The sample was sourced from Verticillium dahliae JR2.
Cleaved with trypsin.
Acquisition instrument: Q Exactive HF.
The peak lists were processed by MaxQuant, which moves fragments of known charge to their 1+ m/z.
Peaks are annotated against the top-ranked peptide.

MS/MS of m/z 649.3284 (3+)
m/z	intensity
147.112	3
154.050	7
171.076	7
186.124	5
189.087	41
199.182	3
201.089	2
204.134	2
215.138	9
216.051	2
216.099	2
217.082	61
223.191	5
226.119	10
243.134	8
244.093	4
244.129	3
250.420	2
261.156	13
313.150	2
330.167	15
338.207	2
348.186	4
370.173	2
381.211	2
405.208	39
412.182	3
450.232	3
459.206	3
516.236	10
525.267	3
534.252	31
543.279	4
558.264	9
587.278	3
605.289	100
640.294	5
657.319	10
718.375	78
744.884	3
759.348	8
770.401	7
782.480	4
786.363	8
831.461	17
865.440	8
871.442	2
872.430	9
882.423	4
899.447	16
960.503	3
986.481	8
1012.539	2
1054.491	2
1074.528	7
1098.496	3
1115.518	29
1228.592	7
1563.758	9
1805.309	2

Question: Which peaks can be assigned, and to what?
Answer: y1 +K at 147.112; y2 +N at 261.156; y3 +S at 348.186; y4 +G at 405.208; y5 +E at 534.252; y6 +A at 605.289; y7 +I at 718.375; y8 +L at 831.461; y9 +E at 960.503; y10 +N at 1074.528; y16++ at 865.440; b2 +SE at 217.082; b3 +L at 330.167; b4 +E at 459.206; b5 +G at 516.236; b7 +KD at 759.348; b8 +I at 872.430; b9 +N at 986.481; b10 +E at 1115.518; b10++ at 558.264; b11 +L at 1228.592; y2-NH3 at 244.129; y6-H2O at 587.278; b10-NH3 at 1098.496; a2 at 189.087; internal GK at 186.124; internal AE at 201.089; internal EL-CO at 215.138; internal NE-CO at 216.099; internal EL at 243.134; internal NE at 244.093

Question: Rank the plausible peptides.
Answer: SELEGKDINELIAEGSNK (very strong, 99%)

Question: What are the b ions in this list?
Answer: b2, b3, b4, b5, b7, b8, b9, b10 and b11.